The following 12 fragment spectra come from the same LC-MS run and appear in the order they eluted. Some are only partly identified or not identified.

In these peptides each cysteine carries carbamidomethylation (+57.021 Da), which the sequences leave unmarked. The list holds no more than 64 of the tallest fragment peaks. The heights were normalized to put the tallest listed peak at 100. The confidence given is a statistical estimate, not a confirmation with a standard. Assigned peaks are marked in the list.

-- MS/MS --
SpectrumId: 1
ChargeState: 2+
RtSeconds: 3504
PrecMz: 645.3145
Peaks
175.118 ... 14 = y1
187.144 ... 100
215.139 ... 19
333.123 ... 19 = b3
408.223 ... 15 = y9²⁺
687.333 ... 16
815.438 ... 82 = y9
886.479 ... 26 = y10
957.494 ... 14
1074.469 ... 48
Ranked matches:
#1 CTAAAPAASTAAAR 0.90
Matched intensity: 44%; Species: Caenorhabditis elegans; Neutral mass: 1288.614 Da

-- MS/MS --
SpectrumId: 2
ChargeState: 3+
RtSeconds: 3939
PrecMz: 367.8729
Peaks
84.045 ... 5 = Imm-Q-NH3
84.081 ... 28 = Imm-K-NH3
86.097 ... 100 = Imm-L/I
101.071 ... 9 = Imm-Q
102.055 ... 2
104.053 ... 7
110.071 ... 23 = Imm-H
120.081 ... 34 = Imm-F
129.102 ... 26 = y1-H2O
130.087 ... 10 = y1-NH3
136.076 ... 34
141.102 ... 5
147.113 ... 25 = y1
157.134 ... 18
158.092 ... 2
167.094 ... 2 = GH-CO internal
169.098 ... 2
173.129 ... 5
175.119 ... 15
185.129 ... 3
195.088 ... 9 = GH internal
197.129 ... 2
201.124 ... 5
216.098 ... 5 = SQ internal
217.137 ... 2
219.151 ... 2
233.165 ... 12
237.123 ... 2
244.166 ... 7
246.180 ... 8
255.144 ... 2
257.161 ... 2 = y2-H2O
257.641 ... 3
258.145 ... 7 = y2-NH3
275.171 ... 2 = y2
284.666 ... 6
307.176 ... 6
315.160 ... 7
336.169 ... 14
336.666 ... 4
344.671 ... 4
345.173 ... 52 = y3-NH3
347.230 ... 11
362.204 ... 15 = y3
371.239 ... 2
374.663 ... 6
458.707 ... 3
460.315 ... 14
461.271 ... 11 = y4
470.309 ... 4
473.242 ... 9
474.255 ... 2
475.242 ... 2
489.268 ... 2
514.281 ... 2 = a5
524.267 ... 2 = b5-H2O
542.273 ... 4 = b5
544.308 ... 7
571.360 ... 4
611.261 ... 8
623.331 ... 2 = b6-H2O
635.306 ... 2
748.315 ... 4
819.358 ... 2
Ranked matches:
#1 IGHSFVVSQK 0.99
Matched intensity: 59%; Species: Caenorhabditis elegans; Neutral mass: 1100.597 Da

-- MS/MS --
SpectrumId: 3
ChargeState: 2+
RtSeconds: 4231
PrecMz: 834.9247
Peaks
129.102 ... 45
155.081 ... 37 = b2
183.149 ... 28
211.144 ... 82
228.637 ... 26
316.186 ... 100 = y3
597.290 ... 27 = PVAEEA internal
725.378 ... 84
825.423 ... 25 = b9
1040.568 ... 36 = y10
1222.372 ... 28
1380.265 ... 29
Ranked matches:
#1 GPSQTGTPVAEEAKPIS 0.90
Matched intensity: 41%; Species: Caenorhabditis elegans; Neutral mass: 1667.835 Da

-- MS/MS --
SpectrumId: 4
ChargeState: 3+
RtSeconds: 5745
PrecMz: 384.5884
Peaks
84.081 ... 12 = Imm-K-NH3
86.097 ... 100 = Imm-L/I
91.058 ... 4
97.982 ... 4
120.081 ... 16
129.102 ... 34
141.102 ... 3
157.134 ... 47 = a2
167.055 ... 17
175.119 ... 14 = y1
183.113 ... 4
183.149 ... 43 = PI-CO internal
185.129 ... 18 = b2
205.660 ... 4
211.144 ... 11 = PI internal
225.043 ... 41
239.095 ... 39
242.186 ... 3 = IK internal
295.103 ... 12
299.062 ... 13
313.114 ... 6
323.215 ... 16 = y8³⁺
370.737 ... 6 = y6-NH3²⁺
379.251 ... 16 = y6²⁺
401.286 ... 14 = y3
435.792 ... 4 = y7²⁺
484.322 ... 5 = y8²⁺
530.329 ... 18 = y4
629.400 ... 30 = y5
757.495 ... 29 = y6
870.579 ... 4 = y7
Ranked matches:
#1 LAPIKVEILR 0.99
Matched intensity: 66%; Species: Caenorhabditis elegans; Neutral mass: 1150.743 Da

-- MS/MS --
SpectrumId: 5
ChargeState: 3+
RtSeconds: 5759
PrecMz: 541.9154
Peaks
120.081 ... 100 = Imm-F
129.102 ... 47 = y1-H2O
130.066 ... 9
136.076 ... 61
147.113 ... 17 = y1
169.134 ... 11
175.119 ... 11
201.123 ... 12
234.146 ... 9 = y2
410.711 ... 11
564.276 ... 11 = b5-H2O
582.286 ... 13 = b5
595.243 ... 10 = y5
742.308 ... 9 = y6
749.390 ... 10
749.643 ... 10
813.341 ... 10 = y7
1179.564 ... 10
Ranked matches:
#1 THETITQAFDDMSK 0.90
Matched intensity: 61%; Species: Caenorhabditis elegans; Neutral mass: 1622.724 Da

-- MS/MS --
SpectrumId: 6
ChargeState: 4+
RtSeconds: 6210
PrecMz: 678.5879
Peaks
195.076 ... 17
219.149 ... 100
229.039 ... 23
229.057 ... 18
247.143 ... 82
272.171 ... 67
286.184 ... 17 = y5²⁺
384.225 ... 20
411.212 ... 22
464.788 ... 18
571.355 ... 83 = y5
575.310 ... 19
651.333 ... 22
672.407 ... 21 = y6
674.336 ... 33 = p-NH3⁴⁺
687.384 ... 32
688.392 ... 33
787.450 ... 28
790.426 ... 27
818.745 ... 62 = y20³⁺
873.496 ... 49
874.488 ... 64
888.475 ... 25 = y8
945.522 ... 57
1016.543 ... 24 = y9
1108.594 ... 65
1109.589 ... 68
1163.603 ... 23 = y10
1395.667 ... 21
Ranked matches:
#1 QEMYTRPQYTIHFQTDTPVSLR 0.90
Matched intensity: 25%; Species: Caenorhabditis elegans; Neutral mass: 2710.322 Da

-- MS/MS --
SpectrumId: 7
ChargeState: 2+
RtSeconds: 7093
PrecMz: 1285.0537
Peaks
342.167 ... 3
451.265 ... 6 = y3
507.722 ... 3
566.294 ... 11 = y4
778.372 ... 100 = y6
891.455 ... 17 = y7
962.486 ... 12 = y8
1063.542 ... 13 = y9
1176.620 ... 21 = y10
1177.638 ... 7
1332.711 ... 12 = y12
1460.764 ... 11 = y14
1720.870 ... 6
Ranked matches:
#1 GACGCDNDSGDGAGVLTAIPDDLYR 0.90
Matched intensity: 91%; Species: Caenorhabditis elegans; Neutral mass: 2568.093 Da

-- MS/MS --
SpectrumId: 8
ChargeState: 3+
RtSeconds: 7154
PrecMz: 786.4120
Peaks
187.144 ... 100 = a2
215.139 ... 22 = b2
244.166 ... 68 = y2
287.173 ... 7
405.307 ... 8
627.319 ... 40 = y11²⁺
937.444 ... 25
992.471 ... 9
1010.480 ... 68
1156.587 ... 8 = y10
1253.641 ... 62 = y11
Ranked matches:
#1 TIGTGVFTDVLPPLTNDEKDPK 0.60
Neutral mass: 2356.214 Da

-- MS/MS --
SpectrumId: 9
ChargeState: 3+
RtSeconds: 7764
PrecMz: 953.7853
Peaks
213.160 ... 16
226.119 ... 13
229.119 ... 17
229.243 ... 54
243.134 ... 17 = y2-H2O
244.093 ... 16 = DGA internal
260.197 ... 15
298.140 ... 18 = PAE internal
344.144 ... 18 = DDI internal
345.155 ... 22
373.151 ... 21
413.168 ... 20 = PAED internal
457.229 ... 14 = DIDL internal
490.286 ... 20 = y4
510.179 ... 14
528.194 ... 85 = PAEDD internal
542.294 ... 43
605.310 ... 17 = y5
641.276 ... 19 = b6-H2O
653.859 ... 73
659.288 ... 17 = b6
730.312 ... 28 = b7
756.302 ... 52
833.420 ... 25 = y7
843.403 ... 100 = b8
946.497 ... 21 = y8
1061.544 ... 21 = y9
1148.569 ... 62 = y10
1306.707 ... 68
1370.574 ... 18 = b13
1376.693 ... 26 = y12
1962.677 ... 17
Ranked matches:
#1 WDGKDGALPAEDDIDLSDIDLDKTEL 0.90
Matched intensity: 57%; Species: Caenorhabditis elegans; Neutral mass: 2858.334 Da

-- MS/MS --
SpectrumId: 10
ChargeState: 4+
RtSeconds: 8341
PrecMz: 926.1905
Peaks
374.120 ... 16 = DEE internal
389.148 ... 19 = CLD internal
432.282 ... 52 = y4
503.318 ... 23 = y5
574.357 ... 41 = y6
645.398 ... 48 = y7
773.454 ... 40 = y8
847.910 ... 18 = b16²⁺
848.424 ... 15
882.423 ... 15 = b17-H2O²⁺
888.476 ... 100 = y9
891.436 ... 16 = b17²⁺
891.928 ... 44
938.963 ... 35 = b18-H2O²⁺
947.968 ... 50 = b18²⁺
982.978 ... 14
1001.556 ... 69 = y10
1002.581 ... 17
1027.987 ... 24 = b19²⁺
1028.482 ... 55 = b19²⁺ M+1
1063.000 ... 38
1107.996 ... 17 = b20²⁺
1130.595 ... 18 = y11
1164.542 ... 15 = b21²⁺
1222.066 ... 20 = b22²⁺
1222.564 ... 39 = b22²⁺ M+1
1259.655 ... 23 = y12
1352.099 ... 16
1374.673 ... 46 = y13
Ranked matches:
#1 KVETPTAMSSQHPSVNSLCCLDEELDQAAATLAK 0.90
Matched intensity: 85%; Species: Caenorhabditis elegans; Neutral mass: 3700.733 Da

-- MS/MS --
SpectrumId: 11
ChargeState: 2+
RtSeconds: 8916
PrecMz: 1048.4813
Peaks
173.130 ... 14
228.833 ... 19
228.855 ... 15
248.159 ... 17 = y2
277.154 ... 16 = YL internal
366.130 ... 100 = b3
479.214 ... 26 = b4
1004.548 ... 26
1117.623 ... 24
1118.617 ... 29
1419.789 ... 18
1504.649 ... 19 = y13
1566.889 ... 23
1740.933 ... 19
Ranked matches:
#1 SDYLLAQDDFEAFFADTK 0.60
Neutral mass: 2094.948 Da

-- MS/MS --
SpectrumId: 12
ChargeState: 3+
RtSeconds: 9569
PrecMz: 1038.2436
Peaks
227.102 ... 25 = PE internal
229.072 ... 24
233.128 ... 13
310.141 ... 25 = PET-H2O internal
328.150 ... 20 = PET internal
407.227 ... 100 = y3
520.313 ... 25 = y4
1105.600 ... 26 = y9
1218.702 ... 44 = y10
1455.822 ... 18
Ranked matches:
#1 LTPSLTILGSDVSVAPETIILNCVVLPYK 0.60
Neutral mass: 3111.709 Da

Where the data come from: Taxon: Caenorhabditis elegans. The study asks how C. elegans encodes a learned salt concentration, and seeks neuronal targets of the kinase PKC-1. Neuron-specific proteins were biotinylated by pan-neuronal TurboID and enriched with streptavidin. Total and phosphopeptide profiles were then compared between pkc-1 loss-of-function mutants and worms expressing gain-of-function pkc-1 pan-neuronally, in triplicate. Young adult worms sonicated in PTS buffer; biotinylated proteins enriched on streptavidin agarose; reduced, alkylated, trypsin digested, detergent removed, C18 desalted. Recorded for this sample: material: whole animals, neuronal proteins labelled by TurboID; genotype: pan-neuronal pkc-1(A160E) gain of function; pan-neuronal TurboID; time: young adult; extract: streptavidin-enriched proteins, total peptides. The peptides result from digestion with trypsin. Peptides were fragmented with HCD and the spectra were recorded on Q Exactive HF.